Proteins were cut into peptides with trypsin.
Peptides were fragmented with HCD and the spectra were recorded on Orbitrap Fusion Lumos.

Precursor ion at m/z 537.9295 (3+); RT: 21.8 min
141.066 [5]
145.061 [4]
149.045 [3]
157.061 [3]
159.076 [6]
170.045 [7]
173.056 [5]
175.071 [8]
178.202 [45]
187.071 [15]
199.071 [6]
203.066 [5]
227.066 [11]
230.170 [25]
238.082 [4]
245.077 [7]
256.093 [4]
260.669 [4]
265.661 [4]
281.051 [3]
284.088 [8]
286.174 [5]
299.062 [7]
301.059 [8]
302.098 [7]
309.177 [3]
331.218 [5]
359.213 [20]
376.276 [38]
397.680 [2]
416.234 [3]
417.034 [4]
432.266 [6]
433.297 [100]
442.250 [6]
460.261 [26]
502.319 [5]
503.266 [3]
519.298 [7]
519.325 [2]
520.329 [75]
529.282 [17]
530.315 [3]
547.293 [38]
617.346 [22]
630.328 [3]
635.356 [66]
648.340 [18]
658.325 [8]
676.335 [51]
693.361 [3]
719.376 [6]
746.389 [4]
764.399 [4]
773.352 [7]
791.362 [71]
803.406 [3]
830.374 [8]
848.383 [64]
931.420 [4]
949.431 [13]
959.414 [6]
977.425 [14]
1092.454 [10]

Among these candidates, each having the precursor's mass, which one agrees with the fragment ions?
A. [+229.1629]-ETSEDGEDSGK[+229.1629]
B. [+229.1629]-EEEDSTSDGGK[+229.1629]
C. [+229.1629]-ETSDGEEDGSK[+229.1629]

A fits best. b and y ions matched: 14 for A, 3 for B and 11 for C.

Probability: 99%
Peak annotations:
| m/z | ion |
|---|---|
| 145.061 | int SG |
| 159.076 | int GE-28 |
| 173.056 | int DG |
| 175.071 | int DS-28 |
| 187.071 | int GE |
| 203.066 | int DS |
| 227.066 | int ED-18 |
| 230.170 | whole tag |
| 245.077 | int ED |
| 260.669 | y3^2 |
| 284.088 | int EDG-18 |
| 302.098 | int EDG |
| 309.177 | y4-18^2 |
| 331.218 | a1 |
| 359.213 | b1 |
| 376.276 | y1 |
| 432.266 | a2 |
| 433.297 | y2 |
| 442.250 | b2-18 |
| 460.261 | b2 |
| 502.319 | y3-18 |
| 519.298 | a3 |
| 520.329 | y3 |
| 529.282 | b3-18 |
| 547.293 | b3 |
| 617.346 | y4-18 |
| 635.356 | y4 |
| 648.340 | a4 |
| 658.325 | b4-18 |
| 676.335 | b4 |
| 746.389 | y5-18 |
| 764.399 | y5 |
| 773.352 | b5-18 |
| 791.362 | b5 |
| 803.406 | y6-18 |
| 830.374 | b6-18 |
| 848.383 | b6 |
| 949.431 | a7 |
| 959.414 | b7-18 |
| 977.425 | b7 |
| 1092.454 | b8 |